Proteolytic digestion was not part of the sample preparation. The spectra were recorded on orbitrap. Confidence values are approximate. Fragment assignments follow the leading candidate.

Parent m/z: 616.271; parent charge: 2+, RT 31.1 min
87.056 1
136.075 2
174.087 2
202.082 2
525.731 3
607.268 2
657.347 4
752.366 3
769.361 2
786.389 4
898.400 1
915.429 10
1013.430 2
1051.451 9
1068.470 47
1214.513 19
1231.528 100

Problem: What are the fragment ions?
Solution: 87.056 a1+, 136.075 imm. Y, 174.087 a2+, 202.082 b2+, 525.731 b8++, 607.268 precursor-H2O++, 657.347 y4+, 769.361 y5-NH3+, 786.389 y5+, 898.400 y6-NH3+, 915.429 y6+, 1013.430 y7-NH3+, 1231.528 precursor+

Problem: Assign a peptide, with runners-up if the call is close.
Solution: NSDEERYRY
P(correct): 99%

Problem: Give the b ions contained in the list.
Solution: b2 and b8.